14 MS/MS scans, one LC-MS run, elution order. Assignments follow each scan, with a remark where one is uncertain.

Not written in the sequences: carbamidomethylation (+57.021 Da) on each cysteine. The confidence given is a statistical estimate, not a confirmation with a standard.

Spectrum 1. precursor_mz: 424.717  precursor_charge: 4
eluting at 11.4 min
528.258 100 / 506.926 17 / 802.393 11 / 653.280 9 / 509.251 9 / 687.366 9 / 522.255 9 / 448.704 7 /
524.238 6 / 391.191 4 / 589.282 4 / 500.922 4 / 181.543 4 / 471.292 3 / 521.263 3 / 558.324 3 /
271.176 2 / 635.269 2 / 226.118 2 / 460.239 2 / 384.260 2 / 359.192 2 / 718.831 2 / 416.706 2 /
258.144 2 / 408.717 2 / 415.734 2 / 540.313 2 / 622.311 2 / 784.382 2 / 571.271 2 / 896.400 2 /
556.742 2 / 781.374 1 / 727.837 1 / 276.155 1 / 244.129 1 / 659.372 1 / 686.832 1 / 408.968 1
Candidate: LGGK(me2)LSSEDKETM(ox)EK [very likely]
Formula: C70H122N18O28S | Cleavages seen: 9 of 14
Fragment annotation:
528.258 100 [y14^3+] / 506.926 17 [?] / 802.393 11 [?] / 653.280 9 [y5] / 509.251 9 [y13^3+] / 687.366 9 [?] / 522.255 9 [?] / 448.704 7 [y7^2+] /
524.238 6 [y4] / 391.191 4 [y6^2+] / 589.282 4 [y5-CH4SO] / 500.922 4 [?] / 181.543 4 [?] / 471.292 3 [?] / 521.263 3 [?] / 558.324 3 [?] /
271.176 2 [GGK(me2) internal] / 635.269 2 [y5-H2O] / 226.118 2 [?] / 460.239 2 [y4-CH4SO] / 384.260 2 [b4] / 359.192 2 [y3-CH4SO] / 718.831 2 [?] / 416.706 2 [y7-CH4SO^2+] /
258.144 2 [y2-H2O] / 408.717 2 [precursor-CH4SO^4+] / 415.734 2 [?] / 540.313 2 [?] / 622.311 2 [?] / 784.382 2 [?] / 571.271 2 [?] / 896.400 2 [y7] /
556.742 2 [y9^2+] / 781.374 1 [y6] / 727.837 1 [?] / 276.155 1 [y2] / 244.129 1 [DK internal] / 659.372 1 [?] / 686.832 1 [?] / 408.968 1 [precursor-CH4SO^4+ M+1]

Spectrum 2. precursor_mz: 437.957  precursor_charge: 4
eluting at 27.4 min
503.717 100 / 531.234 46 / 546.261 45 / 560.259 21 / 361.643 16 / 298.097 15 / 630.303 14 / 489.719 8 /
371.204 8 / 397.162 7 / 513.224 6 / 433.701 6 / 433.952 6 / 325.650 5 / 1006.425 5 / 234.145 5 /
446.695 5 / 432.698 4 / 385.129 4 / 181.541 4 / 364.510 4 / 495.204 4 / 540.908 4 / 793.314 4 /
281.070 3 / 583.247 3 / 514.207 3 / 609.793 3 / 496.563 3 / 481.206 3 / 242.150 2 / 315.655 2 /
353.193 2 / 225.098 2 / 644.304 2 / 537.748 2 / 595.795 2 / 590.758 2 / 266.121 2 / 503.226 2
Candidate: LQAQQDAVNIVCHSK and a calcium ion in place of two protons (+37.947 Da), position not fixed by the fragments [very likely]
Fragment annotation:
503.717 100 [?] / 531.234 46 [y4] / 546.261 45 [?] / 560.259 21 [?] / 361.643 16 [?] / 298.097 15 [?] / 630.303 14 [y5] / 489.719 8 [?] /
371.204 8 [y3] / 397.162 7 [VCH internal] / 513.224 6 [y4-H2O] / 433.701 6 [precursor-NH3^4+] / 433.952 6 [precursor-NH3^4+ M+1] / 325.650 5 [?] / 1006.425 5 [b9] / 234.145 5 [y2] /
446.695 5 [?] / 432.698 4 [?] / 385.129 4 [CHS internal] / 181.541 4 [?] / 364.510 4 [?] / 495.204 4 [?] / 540.908 4 [?] / 793.314 4 [b7] /
281.070 3 [?] / 583.247 3 [?] / 514.207 3 [y4-NH3] / 609.793 3 [?] / 496.563 3 [?] / 481.206 3 [?] / 242.150 2 [b2] / 315.655 2 [y5^2+] /
353.193 2 [y3-H2O] / 225.098 2 [?] / 644.304 2 [?] / 537.748 2 [?] / 595.795 2 [?] / 590.758 2 [y10^2+] / 266.121 2 [y4^2+] / 503.226 2 [y13^3+]

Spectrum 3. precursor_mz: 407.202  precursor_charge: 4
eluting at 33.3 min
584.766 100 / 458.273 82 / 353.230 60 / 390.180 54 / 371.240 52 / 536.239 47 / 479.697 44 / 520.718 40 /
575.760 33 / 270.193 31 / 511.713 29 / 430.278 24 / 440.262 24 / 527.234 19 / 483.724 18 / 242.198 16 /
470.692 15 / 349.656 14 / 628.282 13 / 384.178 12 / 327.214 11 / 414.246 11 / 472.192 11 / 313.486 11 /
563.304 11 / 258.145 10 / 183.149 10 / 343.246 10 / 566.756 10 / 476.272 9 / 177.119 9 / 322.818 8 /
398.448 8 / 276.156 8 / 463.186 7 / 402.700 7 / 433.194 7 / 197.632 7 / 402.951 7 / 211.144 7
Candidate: RITSPLMEPSSIEK + a calcium ion in place of two protons (+37.947 Da) (site open) [very likely]
Fragment annotation:
584.766 100 [y10^2+] / 458.273 82 [b4] / 353.230 60 [b3-H2O] / 390.180 54 [?] / 371.240 52 [b3] / 536.239 47 [y9^2+] / 479.697 44 [y8^2+] / 520.718 40 [?] /
575.760 33 [b10^2+] / 270.193 31 [b2] / 511.713 29 [?] / 430.278 24 [a4] / 440.262 24 [b4-H2O] / 527.234 19 [y9-H2O^2+] / 483.724 18 [b8^2+] / 242.198 16 [a2] /
470.692 15 [y8-H2O^2+] / 349.656 14 [?] / 628.282 13 [y11^2+] / 384.178 12 [?] / 327.214 11 [?] / 414.246 11 [?] / 472.192 11 [?] / 313.486 11 [?] /
563.304 11 [y5] / 258.145 10 [y2-H2O] / 183.149 10 [PL-CO internal] / 343.246 10 [a3] / 566.756 10 [b10-H2O^2+] / 476.272 9 [y4] / 177.119 9 [b3-H2O^2+] / 322.818 8 [?] /
398.448 8 [?] / 276.156 8 [y2] / 463.186 7 [?] / 402.700 7 [precursor-H2O^4+] / 433.194 7 [?] / 197.632 7 [?] / 402.951 7 [precursor-H2O^4+ M+1] / 211.144 7 [PL internal]

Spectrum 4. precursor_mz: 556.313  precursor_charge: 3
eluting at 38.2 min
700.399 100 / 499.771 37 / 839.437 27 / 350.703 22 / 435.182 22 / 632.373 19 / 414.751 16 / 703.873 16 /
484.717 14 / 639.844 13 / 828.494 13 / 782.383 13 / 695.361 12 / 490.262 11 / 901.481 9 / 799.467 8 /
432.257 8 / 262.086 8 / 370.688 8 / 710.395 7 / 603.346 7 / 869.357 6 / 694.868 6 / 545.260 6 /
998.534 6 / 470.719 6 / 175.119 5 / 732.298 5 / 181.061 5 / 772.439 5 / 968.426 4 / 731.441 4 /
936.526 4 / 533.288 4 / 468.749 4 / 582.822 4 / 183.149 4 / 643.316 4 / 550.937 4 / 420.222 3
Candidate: SARPLAGGEPVSLGSLR [very likely]
Formula: C71H123N23O23 | Cleavages seen: 6 of 16
Fragment annotation:
700.399 100 [?] / 499.771 37 [?] / 839.437 27 [b9] / 350.703 22 [?] / 435.182 22 [?] / 632.373 19 [y6] / 414.751 16 [y8^2+] / 703.873 16 [?] /
484.717 14 [?] / 639.844 13 [?] / 828.494 13 [y8] / 782.383 13 [?] / 695.361 12 [?] / 490.262 11 [?] / 901.481 9 [?] / 799.467 8 [?] /
432.257 8 [y4] / 262.086 8 [?] / 370.688 8 [?] / 710.395 7 [b8] / 603.346 7 [?] / 869.357 6 [?] / 694.868 6 [?] / 545.260 6 [?] /
998.534 6 [?] / 470.719 6 [?] / 175.119 5 [y1] / 732.298 5 [?] / 181.061 5 [?] / 772.439 5 [?] / 968.426 4 [?] / 731.441 4 [y7] /
936.526 4 [?] / 533.288 4 [?] / 468.749 4 [b10^2+] / 582.822 4 [?] / 183.149 4 [?] / 643.316 4 [?] / 550.937 4 [?] / 420.222 3 [b9^2+]

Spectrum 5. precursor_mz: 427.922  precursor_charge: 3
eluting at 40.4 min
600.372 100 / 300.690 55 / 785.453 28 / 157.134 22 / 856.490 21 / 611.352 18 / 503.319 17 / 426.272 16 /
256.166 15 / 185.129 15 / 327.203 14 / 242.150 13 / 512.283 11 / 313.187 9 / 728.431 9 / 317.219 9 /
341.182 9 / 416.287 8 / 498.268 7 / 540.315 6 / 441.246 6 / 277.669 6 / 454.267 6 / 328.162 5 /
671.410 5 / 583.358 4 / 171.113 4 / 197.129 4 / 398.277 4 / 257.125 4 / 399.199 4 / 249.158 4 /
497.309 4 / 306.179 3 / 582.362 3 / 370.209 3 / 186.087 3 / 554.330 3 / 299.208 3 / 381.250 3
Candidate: ALAAVAGGAPSVGIK [near certain]
Formula: C57H100N16O17 | Cleavages seen: 11 of 14
Fragment annotation:
600.372 100 [y6] / 300.690 55 [y6^2+] / 785.453 28 [y9] / 157.134 22 [a2] / 856.490 21 [y10] / 611.352 18 [b8] / 503.319 17 [y5] / 426.272 16 [b5] /
256.166 15 [b3] / 185.129 15 [b2] / 327.203 14 [b4] / 242.150 13 [AAV internal] / 512.283 11 [?] / 313.187 9 [AAVA internal] / 728.431 9 [y8] / 317.219 9 [y3] /
341.182 9 [PSVG internal] / 416.287 8 [y4] / 498.268 7 [?] / 540.315 6 [y13-H2O^2+] / 441.246 6 [?] / 277.669 6 [?] / 454.267 6 [PSVGI internal] / 328.162 5 [?] /
671.410 5 [y7] / 583.358 4 [a8] / 171.113 4 [AV internal] / 197.129 4 [?] / 398.277 4 [y4-H2O] / 257.125 4 [AGGA internal] / 399.199 4 [?] / 249.158 4 [?] /
497.309 4 [b6] / 306.179 3 [?] / 582.362 3 [y6-H2O] / 370.209 3 [?] / 186.087 3 [AGG internal] / 554.330 3 [b7] / 299.208 3 [y3-H2O] / 381.250 3 [?]

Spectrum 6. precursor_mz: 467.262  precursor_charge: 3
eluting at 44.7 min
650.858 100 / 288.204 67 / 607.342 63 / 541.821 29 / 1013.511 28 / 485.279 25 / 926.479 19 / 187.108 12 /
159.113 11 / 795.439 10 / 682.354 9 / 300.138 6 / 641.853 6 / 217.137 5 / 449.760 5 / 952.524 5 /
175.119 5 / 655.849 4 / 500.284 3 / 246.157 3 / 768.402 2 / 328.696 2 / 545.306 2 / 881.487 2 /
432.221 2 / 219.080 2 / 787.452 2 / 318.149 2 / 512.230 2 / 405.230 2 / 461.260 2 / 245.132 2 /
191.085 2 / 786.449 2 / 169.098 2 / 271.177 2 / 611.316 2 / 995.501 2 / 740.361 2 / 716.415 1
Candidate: VSMIALERPDLR [near certain]
Formula: C60H106N18O18S | Cleavages seen: 9 of 11
Fragment annotation:
650.858 100 [y11^2+] / 288.204 67 [y2] / 607.342 63 [y10^2+] / 541.821 29 [y9^2+] / 1013.511 28 [?] / 485.279 25 [y8^2+] / 926.479 19 [?] / 187.108 12 [b2] /
159.113 11 [a2] / 795.439 10 [?] / 682.354 9 [?] / 300.138 6 [b3-H2O] / 641.853 6 [y11-H2O^2+] / 217.137 5 [MI-CO internal] / 449.760 5 [y7^2+] / 952.524 5 [y8-NH3] /
175.119 5 [y1] / 655.849 4 [?] / 500.284 3 [y4] / 246.157 3 [?] / 768.402 2 [y6-NH3] / 328.696 2 [y5^2+] / 545.306 2 [?] / 881.487 2 [y7-NH3] /
432.221 2 [?] / 219.080 2 [SM internal] / 787.452 2 [?] / 318.149 2 [b3] / 512.230 2 [?] / 405.230 2 [y10^3+] / 461.260 2 [precursor-H2O^3+] / 245.132 2 [MI internal] /
191.085 2 [SM-CO internal] / 786.449 2 [?] / 169.098 2 [b2-H2O] / 271.177 2 [y2-NH3] / 611.316 2 [?] / 995.501 2 [?] / 740.361 2 [?] / 716.415 1 [?]

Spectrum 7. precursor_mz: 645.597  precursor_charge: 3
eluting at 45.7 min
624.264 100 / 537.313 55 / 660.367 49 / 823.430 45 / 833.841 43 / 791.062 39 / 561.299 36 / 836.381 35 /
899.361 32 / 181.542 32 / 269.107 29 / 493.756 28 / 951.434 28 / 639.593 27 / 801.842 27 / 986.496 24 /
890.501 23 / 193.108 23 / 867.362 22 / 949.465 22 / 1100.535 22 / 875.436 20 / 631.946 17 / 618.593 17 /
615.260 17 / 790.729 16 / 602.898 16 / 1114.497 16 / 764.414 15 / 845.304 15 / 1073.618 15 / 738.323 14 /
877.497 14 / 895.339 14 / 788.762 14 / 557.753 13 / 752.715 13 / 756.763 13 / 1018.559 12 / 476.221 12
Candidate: no peptide assigned

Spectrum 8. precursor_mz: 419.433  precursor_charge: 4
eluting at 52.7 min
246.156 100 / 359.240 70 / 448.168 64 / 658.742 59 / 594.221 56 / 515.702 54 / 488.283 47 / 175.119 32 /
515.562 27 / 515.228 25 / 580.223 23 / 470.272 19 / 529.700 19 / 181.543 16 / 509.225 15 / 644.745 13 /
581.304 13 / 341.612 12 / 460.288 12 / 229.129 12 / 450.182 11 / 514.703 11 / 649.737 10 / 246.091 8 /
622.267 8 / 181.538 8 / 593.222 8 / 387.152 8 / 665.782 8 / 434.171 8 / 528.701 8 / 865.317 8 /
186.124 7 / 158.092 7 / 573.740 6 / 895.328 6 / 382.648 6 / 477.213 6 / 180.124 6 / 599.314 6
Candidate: MNVSPDVNYEELAR with a calcium ion in place of two protons (+37.947 Da); the site is not settled [very likely]
Fragment annotation:
246.156 100 [y2] / 359.240 70 [y3] / 448.168 64 [?] / 658.742 59 [?] / 594.221 56 [?] / 515.702 54 [?] / 488.283 47 [y4] / 175.119 32 [y1] /
515.562 27 [?] / 515.228 25 [?] / 580.223 23 [?] / 470.272 19 [y4-H2O] / 529.700 19 [?] / 181.543 16 [?] / 509.225 15 [?] / 644.745 13 [?] /
581.304 13 [?] / 341.612 12 [?] / 460.288 12 [?] / 229.129 12 [y2-NH3] / 450.182 11 [?] / 514.703 11 [?] / 649.737 10 [?] / 246.091 8 [b2] /
622.267 8 [y10^2+] / 181.538 8 [?] / 593.222 8 [?] / 387.152 8 [?] / 665.782 8 [y11^2+] / 434.171 8 [?] / 528.701 8 [?] / 865.317 8 [?] /
186.124 7 [?] / 158.092 7 [y1-NH3] / 573.740 6 [y9^2+] / 895.328 6 [b8] / 382.648 6 [?] / 477.213 6 [?] / 180.124 6 [y3^2+] / 599.314 6 [y5-H2O]

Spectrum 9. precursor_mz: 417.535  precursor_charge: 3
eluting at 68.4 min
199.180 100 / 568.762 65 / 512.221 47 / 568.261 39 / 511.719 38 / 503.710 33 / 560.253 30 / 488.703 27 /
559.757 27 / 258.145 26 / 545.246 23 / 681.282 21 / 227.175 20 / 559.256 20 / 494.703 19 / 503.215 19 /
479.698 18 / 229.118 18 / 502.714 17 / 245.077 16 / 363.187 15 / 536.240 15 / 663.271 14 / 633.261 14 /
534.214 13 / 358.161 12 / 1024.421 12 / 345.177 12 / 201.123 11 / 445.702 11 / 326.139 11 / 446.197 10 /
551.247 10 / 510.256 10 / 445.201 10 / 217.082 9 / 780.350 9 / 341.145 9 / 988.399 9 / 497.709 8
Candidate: LLDEVFFSEK plus an aluminium ion in place of three protons (+23.958 Da), site not determined [toss-up]
Fragment annotation:
199.180 100 [a2] / 568.762 65 [?] / 512.221 47 [?] / 568.261 39 [?] / 511.719 38 [?] / 503.710 33 [y8-H2O^2+] / 560.253 30 [y9-H2O^2+] / 488.703 27 [?] /
559.757 27 [?] / 258.145 26 [?] / 545.246 23 [?] / 681.282 21 [y5] / 227.175 20 [b2] / 559.256 20 [?] / 494.703 19 [?] / 503.215 19 [?] /
479.698 18 [?] / 229.118 18 [?] / 502.714 17 [?] / 245.077 16 [?] / 363.187 15 [?] / 536.240 15 [?] / 663.271 14 [y5-H2O] / 633.261 14 [?] /
534.214 13 [y4] / 358.161 12 [LDE internal] / 1024.421 12 [y8] / 345.177 12 [?] / 201.123 11 [?] / 445.702 11 [?] / 326.139 11 [?] / 446.197 10 [y7-H2O^2+] /
551.247 10 [?] / 510.256 10 [?] / 445.201 10 [?] / 217.082 9 [?] / 780.350 9 [y6] / 341.145 9 [y5^2+] / 988.399 9 [?] / 497.709 8 [?]

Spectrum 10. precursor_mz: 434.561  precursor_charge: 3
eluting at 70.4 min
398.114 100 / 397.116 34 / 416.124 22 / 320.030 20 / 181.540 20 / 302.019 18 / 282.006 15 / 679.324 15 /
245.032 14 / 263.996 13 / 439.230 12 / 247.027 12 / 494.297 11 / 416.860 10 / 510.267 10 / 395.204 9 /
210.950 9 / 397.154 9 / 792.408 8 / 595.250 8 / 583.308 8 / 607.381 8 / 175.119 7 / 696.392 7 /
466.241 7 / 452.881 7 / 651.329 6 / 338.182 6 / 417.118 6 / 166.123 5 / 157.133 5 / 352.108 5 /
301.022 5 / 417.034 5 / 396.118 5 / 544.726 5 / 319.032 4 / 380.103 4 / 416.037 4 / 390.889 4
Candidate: LALDLEIATYR, carrying an aluminium ion in place of three protons (+23.958 Da) at an undetermined site [toss-up]
Fragment annotation:
398.114 100 [?] / 397.116 34 [?] / 416.124 22 [?] / 320.030 20 [?] / 181.540 20 [?] / 302.019 18 [?] / 282.006 15 [?] / 679.324 15 [b6] /
245.032 14 [?] / 263.996 13 [?] / 439.230 12 [y3] / 247.027 12 [?] / 494.297 11 [?] / 416.860 10 [?] / 510.267 10 [y4] / 395.204 9 [?] /
210.950 9 [?] / 397.154 9 [?] / 792.408 8 [b7] / 595.250 8 [?] / 583.308 8 [?] / 607.381 8 [?] / 175.119 7 [y1] / 696.392 7 [?] /
466.241 7 [?] / 452.881 7 [?] / 651.329 6 [a6] / 338.182 6 [y2] / 417.118 6 [?] / 166.123 5 [?] / 157.133 5 [a2] / 352.108 5 [?] /
301.022 5 [?] / 417.034 5 [?] / 396.118 5 [?] / 544.726 5 [?] / 319.032 4 [?] / 380.103 4 [?] / 416.037 4 [?] / 390.889 4 [?]

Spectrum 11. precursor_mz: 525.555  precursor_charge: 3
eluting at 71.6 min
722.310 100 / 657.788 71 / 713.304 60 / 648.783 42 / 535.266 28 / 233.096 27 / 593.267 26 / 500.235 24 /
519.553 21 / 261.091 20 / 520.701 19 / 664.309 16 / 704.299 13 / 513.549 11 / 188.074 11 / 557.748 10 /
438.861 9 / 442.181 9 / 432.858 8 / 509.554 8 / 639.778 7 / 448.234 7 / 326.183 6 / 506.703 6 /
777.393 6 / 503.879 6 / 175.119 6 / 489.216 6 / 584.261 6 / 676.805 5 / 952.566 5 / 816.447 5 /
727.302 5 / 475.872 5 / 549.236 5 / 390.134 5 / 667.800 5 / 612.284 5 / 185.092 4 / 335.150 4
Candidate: MEEADALIESLCR and a calcium ion in place of two protons (+37.947 Da), position not fixed by the fragments [very likely]
Fragment annotation:
722.310 100 [y12^2+] / 657.788 71 [y11^2+] / 713.304 60 [y12-H2O^2+] / 648.783 42 [y11-H2O^2+] / 535.266 28 [y4] / 233.096 27 [a2] / 593.267 26 [y10^2+] / 500.235 24 [?] /
519.553 21 [precursor-H2O^3+] / 261.091 20 [b2] / 520.701 19 [?] / 664.309 16 [y5] / 704.299 13 [?] / 513.549 11 [?] / 188.074 11 [?] / 557.748 10 [y9^2+] /
438.861 9 [y11^3+] / 442.181 9 [?] / 432.858 8 [?] / 509.554 8 [?] / 639.778 7 [?] / 448.234 7 [y3] / 326.183 6 [?] / 506.703 6 [?] /
777.393 6 [y6] / 503.879 6 [?] / 175.119 6 [y1] / 489.216 6 [?] / 584.261 6 [y10-H2O^2+] / 676.805 5 [?] / 952.566 5 [?] / 816.447 5 [?] /
727.302 5 [?] / 475.872 5 [?] / 549.236 5 [y9-NH3^2+] / 390.134 5 [b3] / 667.800 5 [?] / 612.284 5 [?] / 185.092 4 [?] / 335.150 4 [y2]

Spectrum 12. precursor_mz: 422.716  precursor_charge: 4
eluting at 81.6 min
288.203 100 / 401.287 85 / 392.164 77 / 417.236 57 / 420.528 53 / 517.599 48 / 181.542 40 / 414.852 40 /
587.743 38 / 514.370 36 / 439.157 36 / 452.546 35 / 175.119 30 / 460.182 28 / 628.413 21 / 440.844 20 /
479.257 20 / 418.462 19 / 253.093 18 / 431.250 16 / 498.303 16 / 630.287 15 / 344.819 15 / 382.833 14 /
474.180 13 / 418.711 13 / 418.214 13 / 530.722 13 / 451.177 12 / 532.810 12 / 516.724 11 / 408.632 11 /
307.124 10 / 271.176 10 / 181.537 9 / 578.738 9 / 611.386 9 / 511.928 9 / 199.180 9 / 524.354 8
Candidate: none found

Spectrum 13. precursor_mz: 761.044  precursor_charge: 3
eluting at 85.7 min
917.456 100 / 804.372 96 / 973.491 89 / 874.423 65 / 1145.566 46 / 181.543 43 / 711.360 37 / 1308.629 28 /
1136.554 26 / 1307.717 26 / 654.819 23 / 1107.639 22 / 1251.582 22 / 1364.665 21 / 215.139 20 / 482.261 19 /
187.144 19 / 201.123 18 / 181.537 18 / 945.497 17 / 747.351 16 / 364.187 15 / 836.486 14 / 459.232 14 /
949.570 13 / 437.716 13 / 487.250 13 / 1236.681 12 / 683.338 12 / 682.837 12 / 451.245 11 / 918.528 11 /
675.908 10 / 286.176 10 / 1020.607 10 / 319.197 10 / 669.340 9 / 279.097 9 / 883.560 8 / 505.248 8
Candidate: RFFPYYVYN(deam)IIGGLDEEGK [near certain]
Formula: C109H153N23O31 | Cleavages seen: 9 of 18
Fragment annotation:
917.456 100 [y9] / 804.372 96 [y8] / 973.491 89 [b7] / 874.423 65 [b6] / 1145.566 46 [y11] / 181.543 43 [?] / 711.360 37 [b5] / 1308.629 28 [y12] /
1136.554 26 [b8] / 1307.717 26 [?] / 654.819 23 [y12^2+] / 1107.639 22 [?] / 1251.582 22 [b9] / 1364.665 21 [b10] / 215.139 20 [?] / 482.261 19 [?] /
187.144 19 [?] / 201.123 18 [?] / 181.537 18 [?] / 945.497 17 [a7] / 747.351 16 [y7] / 364.187 15 [?] / 836.486 14 [?] / 459.232 14 [y9^2+] /
949.570 13 [?] / 437.716 13 [b6^2+] / 487.250 13 [b7^2+] / 1236.681 12 [?] / 683.338 12 [b10^2+ M+1] / 682.837 12 [b10^2+] / 451.245 11 [b3] / 918.528 11 [?] /
675.908 10 [?] / 286.176 10 [?] / 1020.607 10 [?] / 319.197 10 [?] / 669.340 9 [?] / 279.097 9 [YN(deam) internal] / 883.560 8 [?] / 505.248 8 [?]

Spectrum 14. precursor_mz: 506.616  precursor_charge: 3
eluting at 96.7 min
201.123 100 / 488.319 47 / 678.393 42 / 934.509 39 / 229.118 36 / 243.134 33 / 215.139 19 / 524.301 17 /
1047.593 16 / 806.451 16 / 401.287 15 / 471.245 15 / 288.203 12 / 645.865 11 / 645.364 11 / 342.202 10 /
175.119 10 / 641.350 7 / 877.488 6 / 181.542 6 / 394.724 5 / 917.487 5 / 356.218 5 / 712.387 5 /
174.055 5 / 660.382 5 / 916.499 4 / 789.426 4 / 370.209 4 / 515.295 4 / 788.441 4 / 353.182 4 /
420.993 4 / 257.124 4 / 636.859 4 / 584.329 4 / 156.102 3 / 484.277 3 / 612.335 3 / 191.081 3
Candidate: DILEIGAQW(kyn)SILR [very likely]
Formula: C68H112N18O21 | Cleavages seen: 11 of 12
Fragment annotation:
201.123 100 [a2] / 488.319 47 [y4] / 678.393 42 [y5] / 934.509 39 [y8] / 229.118 36 [b2] / 243.134 33 [LE internal] / 215.139 19 [LE-CO internal] / 524.301 17 [y9^2+] /
1047.593 16 [y9] / 806.451 16 [y6] / 401.287 15 [y3] / 471.245 15 [b4] / 288.203 12 [y2] / 645.865 11 [y11^2+ M+1] / 645.364 11 [y11^2+] / 342.202 10 [b3] /
175.119 10 [y1] / 641.350 7 [b6] / 877.488 6 [y7] / 181.542 6 [?] / 394.724 5 [y6-H2O^2+] / 917.487 5 [y8-NH3] / 356.218 5 [ILE internal] / 712.387 5 [b7] /
174.055 5 [?] / 660.382 5 [y5-H2O] / 916.499 4 [y8-H2O] / 789.426 4 [y6-NH3] / 370.209 4 [IGAQ internal] / 515.295 4 [y9-H2O^2+] / 788.441 4 [y6-H2O] / 353.182 4 [?] /
420.993 4 [?] / 257.124 4 [GAQ internal] / 636.859 4 [?] / 584.329 4 [b5] / 156.102 3 [?] / 484.277 3 [?] / 612.335 3 [?] / 191.081 3 [?]

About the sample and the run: Species: Homo sapiens. Sample details: treatment: in situ SDA crosslinking with UV; fraction: SEC fraction 9. Digestion protease: trypsin. Instrument used: Orbitrap Eclipse.